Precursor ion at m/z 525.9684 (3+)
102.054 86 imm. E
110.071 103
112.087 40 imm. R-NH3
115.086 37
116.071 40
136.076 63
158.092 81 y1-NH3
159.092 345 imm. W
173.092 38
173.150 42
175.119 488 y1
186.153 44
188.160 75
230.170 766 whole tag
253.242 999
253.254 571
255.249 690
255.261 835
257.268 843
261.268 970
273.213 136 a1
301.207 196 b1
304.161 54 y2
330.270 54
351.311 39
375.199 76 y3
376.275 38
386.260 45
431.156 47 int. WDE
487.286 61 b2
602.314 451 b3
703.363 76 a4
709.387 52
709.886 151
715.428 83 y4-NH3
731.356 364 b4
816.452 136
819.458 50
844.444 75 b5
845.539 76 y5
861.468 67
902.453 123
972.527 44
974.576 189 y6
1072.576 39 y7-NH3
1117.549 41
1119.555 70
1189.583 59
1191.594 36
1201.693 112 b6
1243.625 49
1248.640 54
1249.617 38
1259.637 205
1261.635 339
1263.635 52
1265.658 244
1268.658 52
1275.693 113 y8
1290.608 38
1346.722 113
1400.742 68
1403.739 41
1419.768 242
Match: (+229.16)-AWDELK(+229.16)AER - confident, 99%
Elemental formula: C65[13C]8H116N16[15N]2O20 | Precursor mass error: +0.7 ppm | Explained intensity: 33% | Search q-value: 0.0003 | Observed mass: 1574.883 Da | Order taken from the database: none

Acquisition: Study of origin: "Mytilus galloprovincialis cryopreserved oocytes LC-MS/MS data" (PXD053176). Sample species: Mytilus galloprovincialis. Digested with trypsin. These spectra were measured on LTQ Orbitrap Elite.